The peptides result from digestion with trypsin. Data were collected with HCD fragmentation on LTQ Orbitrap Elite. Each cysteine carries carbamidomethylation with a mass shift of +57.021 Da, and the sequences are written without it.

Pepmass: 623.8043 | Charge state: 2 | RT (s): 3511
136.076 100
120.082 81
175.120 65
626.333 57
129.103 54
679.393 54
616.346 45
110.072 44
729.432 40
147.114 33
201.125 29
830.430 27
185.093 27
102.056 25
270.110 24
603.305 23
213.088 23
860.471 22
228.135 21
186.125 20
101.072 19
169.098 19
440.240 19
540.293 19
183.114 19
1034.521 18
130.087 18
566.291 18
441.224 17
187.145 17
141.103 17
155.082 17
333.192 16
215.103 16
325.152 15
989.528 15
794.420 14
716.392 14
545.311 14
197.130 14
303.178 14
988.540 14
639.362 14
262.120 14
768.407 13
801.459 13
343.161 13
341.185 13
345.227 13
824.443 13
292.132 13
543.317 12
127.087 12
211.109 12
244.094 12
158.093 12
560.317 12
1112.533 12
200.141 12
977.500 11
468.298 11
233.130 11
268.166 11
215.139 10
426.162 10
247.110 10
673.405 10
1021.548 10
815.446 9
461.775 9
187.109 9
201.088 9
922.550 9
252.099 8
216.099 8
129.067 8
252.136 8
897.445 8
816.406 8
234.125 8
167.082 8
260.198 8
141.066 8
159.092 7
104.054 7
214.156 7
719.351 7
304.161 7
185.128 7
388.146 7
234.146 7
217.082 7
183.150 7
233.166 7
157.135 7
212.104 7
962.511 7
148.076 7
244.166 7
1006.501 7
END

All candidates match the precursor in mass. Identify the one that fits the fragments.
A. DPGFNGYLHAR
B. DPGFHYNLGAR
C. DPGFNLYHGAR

Candidate C.

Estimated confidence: near certain, 99%
Explained peaks: y1 = 175.120, y3 = 303.178, y4 = 440.240, y5 = 603.305, y6 = 716.392, y7 = 830.430, y8 = 977.500, y9 = 1034.521, y10(2+) = 566.291, b2 = 213.088, b3 = 270.110, y1-17 = 158.093, b3-18 = 252.099, a2 = 185.093, immonium H = 110.072, immonium F = 120.082, immonium Y = 136.076
Probable second peptide in the scan: GVKTINFGGTEEVVHER/3 at m/z 624.66, with y2 = 304.161, y3 = 441.224, y4 = 540.293, y5 = 639.362, y6 = 768.407, y7 = 897.445, y10 = 1112.533